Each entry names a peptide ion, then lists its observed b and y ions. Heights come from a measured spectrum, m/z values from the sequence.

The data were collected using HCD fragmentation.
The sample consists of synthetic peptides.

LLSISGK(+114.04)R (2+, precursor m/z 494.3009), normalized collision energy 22
175.119 2 y1+
227.175 50 b2+
314.207 15 b3+
381.217 23 y6++
417.257 1 y2+
427.292 3 b4+
437.759 11 y7++
474.278 16 y3+
514.324 3 b5+
561.310 45 y4+
674.394 15 y5+
761.426 100 y6+
813.483 1 b7+
874.510 4 y7+

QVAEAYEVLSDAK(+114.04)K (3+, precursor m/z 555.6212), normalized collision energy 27
147.113 5 y1+
228.134 4 b2+
299.171 3 b3+
331.677 4 y5++
388.219 12 y6++
389.251 5 y2+
428.214 3 b4+
437.753 2 y7++
460.288 13 y3+
499.251 8 b5+
575.315 19 y4+
583.806 2 y9++
619.325 4 y10++
662.347 100 y5+
683.846 3 y11++
719.365 7 y12++
775.431 52 y6+
791.357 39 b7+
874.499 16 y7+
890.425 15 b8+
1003.542 6 y8+

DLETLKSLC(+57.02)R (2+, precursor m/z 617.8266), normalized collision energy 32
175.119 14 y1+
229.118 61 b2+
332.184 8 y5++
335.150 7 y2+
358.161 30 b3+
388.726 7 y6++
439.250 36 y7++
448.234 13 y3+
459.209 24 b4+
503.771 39 y8++
535.266 86 y4+
560.313 32 y9++
572.293 3 b5+
663.361 100 y5+
776.445 53 y6+
787.420 3 b7+
877.492 65 y7+
1006.535 44 y8+

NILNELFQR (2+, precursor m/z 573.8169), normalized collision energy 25
175.119 5 y1+
228.134 68 b2+
303.178 6 y2+
341.218 20 b3+
450.246 16 y3+
455.261 3 b4+
460.253 8 y7++
516.795 2 y8++
563.330 14 y4+
584.304 4 b5+
692.373 13 y5+
697.388 1 b6+
806.416 54 y6+
919.500 100 y7+

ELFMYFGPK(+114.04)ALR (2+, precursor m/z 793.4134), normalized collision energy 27
175.119 29 y1+
243.134 19 b2+
390.202 51 b3+
521.243 16 b4+
533.296 19 y8++
672.350 27 y10++
698.431 36 y5+
755.452 100 y6+
902.521 89 y7+
1065.584 78 y8+
1196.625 30 y9+
1343.693 26 y10+